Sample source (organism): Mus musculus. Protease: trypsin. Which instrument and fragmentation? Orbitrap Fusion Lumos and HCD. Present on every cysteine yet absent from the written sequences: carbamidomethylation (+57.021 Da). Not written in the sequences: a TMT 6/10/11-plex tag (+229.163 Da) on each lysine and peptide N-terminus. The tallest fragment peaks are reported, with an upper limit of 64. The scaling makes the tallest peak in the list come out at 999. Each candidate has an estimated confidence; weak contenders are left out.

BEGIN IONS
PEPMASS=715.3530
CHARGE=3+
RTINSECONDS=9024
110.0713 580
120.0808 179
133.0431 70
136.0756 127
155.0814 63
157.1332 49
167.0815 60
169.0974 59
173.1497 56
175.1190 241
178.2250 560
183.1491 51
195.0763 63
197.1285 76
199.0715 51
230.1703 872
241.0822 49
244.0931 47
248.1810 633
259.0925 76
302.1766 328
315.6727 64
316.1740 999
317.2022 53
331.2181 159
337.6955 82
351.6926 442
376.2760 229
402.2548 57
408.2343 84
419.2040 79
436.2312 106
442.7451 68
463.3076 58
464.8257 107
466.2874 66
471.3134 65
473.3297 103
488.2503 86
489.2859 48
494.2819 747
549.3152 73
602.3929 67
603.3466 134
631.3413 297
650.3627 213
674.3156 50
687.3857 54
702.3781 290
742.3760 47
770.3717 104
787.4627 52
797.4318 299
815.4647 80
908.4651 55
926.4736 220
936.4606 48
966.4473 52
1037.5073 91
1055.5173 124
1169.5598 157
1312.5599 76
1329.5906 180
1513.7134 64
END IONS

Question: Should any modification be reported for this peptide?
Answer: Modifications to report: none.

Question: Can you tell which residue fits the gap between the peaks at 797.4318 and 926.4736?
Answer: That is a gap of 129.0418, so it matches glutamate (E) (residue mass 129.0426).

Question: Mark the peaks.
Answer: y1 = 175.1190, y3 = 436.2312, y4 = 549.3152, y5 = 650.3627, y6 = 797.4318, y7 = 926.4736, y8 = 1055.5173, y9 = 1169.5598, y10 = 1329.5906, y12 = 1513.7134, b1 = 331.2181, b2 = 494.2819, b3 = 631.3413, b3++ = 316.1740, b4 = 702.3781, b4++ = 351.6926, b5 = 815.4647, b5++ = 408.2343, b6++ = 488.2503, b9++ = 674.3156, y3-NH3 = 419.2040, y7-H2O = 908.4651, y8-H2O = 1037.5073, y10-NH3 = 1312.5599, a2 = 466.2874, a3 = 603.3466, a5 = 787.4627, int(EE-H2O) = 241.0822, int(NE) = 244.0931, int(EE) = 259.0925, imm H = 110.0713, imm F = 120.0808, imm C(cam) = 133.0431, imm Y = 136.0756, cleaved tag = 230.1703

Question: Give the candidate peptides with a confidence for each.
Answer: TYHALCNEEFTIFNR (confident, 99%)

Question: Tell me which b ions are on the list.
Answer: b1, b2, b3, b4, b5, b6 and b9.

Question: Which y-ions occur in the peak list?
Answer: y1, y3, y4, y5, y6, y7, y8, y9, y10 and y12.

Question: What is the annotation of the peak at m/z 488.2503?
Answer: m/z 488.2503 is assigned as b6++, that is, the first 6 residues (TYHALC), charge 2+.